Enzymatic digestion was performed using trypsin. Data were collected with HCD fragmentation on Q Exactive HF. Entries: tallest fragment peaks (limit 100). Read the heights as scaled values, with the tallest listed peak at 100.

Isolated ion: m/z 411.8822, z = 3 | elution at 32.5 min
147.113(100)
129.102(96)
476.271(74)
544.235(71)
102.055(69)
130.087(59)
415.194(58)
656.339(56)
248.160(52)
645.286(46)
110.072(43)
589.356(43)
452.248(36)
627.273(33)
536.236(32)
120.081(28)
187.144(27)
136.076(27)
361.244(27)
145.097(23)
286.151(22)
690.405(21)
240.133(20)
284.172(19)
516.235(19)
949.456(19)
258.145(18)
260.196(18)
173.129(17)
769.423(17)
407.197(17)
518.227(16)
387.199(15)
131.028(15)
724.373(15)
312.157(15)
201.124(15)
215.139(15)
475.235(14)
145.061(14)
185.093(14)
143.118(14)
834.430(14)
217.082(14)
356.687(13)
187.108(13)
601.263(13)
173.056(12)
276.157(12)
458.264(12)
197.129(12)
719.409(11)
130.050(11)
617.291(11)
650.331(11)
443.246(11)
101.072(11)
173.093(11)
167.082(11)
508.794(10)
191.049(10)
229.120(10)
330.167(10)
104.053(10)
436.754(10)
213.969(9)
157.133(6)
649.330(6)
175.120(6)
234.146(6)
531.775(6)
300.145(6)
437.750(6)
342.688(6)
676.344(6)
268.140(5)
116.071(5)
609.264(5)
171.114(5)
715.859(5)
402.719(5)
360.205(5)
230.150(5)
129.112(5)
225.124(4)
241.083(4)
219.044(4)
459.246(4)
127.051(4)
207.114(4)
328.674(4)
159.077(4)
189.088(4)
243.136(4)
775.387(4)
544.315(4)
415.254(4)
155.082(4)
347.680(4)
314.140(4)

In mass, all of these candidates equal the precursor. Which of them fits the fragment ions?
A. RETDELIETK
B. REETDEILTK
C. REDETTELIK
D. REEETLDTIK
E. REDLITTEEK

REEETLDTIK, labeled D. Matching b and y ions: 4 for A, 6 for B, 4 for C, 10 for D and 3 for E.

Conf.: 0.99
Peak assignments: 147.11 y1+ | 260.20 y2+ | 361.24 y3+ | 476.27 y4+ | 589.36 y5+ | 690.41 y6+ | 286.15 b2+ | 415.19 b3+ | 544.24 b4+ | 645.29 b5+ | 129.10 y1-H2O+ | 130.09 y1-NH3+ | 458.26 y4-H2O+ | 459.25 y4-NH3+ | 268.14 b2-H2O+ | 627.27 b5-H2O+ | 314.14 b5-H2O++ | 129.11 a1+ | 387.20 a3+ | 617.29 a5+ | 312.16 internal TLD-H2O | 330.17 internal TLD | 102.06 E immonium